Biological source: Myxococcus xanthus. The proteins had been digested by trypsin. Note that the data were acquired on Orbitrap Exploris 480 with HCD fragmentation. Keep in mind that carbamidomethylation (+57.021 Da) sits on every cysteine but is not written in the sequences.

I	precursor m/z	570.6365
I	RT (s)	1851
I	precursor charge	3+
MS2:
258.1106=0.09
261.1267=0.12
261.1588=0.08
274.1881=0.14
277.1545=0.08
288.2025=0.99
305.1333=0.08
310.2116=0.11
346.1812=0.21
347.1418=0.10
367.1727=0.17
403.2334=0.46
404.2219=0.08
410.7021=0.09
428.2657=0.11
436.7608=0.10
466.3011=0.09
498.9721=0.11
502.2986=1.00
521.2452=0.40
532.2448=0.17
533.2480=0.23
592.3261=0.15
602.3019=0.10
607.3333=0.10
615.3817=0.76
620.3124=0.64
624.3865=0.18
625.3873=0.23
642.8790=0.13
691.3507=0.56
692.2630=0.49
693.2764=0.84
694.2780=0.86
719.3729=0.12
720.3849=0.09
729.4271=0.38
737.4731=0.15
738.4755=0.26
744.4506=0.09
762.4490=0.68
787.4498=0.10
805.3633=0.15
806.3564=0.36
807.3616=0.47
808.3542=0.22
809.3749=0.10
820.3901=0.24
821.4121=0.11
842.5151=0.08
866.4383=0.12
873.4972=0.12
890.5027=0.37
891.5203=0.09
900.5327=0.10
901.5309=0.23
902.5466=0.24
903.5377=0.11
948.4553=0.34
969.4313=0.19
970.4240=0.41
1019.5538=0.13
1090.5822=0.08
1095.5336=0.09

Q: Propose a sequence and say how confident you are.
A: HTQPGVAEQFLVDLR
Confidence in the match: 99%

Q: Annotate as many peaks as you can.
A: int EQ at 258.1106 | b5++ at 261.1267 | int FL at 261.1588 | y2+ at 288.2025 | b7++ at 346.1812 | b3+ at 367.1727 | y3+ at 403.2334 | b8++ at 410.7021 | y7-H2O++ at 436.7608 | y4+ at 502.2986 | b5+ at 521.2452 | b6-H2O+ at 602.3019 | y5+ at 615.3817 | b6+ at 620.3124 | b7+ at 691.3507 | y6-H2O+ at 744.4506 | y6+ at 762.4490 | b8+ at 820.3901 | y7-NH3+ at 873.4972 | y7+ at 890.5027 | b9+ at 948.4553 | y8+ at 1019.5538 | y9+ at 1090.5822 | b10+ at 1095.5336

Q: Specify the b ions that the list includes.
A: b3, b5, b6, b7, b8, b9 and b10.

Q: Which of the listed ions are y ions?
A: y2, y3, y4, y5, y6, y7, y8 and y9.